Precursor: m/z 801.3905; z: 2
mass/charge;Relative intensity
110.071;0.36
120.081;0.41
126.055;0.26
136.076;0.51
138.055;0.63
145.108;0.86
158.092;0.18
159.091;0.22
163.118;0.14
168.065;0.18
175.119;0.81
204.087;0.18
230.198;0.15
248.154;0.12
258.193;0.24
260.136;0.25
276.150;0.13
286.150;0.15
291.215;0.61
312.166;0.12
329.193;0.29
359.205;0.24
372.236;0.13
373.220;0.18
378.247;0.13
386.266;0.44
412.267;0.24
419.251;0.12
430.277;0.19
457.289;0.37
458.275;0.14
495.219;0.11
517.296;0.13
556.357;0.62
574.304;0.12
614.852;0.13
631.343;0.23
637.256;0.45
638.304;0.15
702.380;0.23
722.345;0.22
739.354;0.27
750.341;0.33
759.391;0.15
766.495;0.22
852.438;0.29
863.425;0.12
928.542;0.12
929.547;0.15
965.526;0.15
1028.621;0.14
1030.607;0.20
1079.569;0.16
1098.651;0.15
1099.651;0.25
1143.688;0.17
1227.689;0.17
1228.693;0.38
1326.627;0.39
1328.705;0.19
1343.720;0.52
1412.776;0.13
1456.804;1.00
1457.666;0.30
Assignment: [+144.1021]-MSC[+57.0215]NLITGMFQR
Assignment confidence: 99%
Modified residues: an iTRAQ 4-plex tag on the N-terminus and carbamidomethylation on C3
Chemical formula: C64[13C]3H112N19[15N]O19S3
Explained intensity: 31%
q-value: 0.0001
Source protein: Elongation factor 1-gamma (Eef1g, Q9D8N0)
Position in protein: 337-348
Organism: Mus musculus
Neutral mass: 1600.766 Da
Residues the ladder does not order: S2-C3, G8-Q11
Peak assignments:
y1 175.119
y5 638.304
y6 739.354
y7 852.438
y8 965.526
y9 1079.569
y11 1326.627
b1 276.150
b4 637.256
b5 750.341
b6 863.425
y1-NH3 158.092
y2-NH3 286.150
a1 248.154
a3 495.219
a5 722.345
imm. F 120.081
intact tag 145.108

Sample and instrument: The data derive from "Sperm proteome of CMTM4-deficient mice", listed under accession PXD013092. Sample from Mus musculus. Recorded for this sample: material: sperm; itraq mix: Cmtm4 knockout and wild type. Proteins were subjected to digestion with trypsin. Analysis was carried out on Q Exactive.